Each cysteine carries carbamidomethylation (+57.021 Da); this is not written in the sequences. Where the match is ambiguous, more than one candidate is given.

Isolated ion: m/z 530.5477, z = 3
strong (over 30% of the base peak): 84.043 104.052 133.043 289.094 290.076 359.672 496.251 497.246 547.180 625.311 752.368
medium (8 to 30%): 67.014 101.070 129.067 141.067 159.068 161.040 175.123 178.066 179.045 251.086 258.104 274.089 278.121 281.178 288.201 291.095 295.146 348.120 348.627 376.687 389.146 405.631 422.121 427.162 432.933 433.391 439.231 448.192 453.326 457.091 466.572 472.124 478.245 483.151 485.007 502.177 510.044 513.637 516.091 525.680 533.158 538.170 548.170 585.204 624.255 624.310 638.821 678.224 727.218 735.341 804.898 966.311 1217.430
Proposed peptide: CEEQMCQQGTYR
Confidence: good
Measured neutral mass: 1588.621 Da
Assignments: 133.043 [a1], 496.251 [y4], 104.052 [imm. M], 84.043 [imm. E-18], 547.180 [b4], 752.368 [y6], 624.310 [y5], 101.070 [imm. Q], 678.224 [b5], 448.192 [y7-17^2], 376.687 [y6^2], 389.146 [internal EQM], 735.341 [y6-17], 478.245 [y4-18], 966.311 [b7], 439.231 [y3]

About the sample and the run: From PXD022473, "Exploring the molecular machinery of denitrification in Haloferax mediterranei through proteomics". Material from Haloferax mediterranei ATCC 33500 was analysed. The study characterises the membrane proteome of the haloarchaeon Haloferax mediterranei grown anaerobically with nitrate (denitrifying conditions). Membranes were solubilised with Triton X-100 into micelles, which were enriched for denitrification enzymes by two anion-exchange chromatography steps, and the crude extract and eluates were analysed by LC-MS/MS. Experimental condition: strain: R-4 (ATCC 33500); material: membrane fraction (detergent micelles); genotype: wild type; treatment: anaerobic with 50 mM nitrate (denitrifying); time: 6 days anaerobic incubation; medium: 20% salt water with 0.5% yeast extract; extract: Triton X-100 solubilised membrane proteins; method: reversed-phase peptide LC, positive ESI QTOF, Auto MS/MS. The enzyme used for digestion was trypsin. Fragmentation: CID.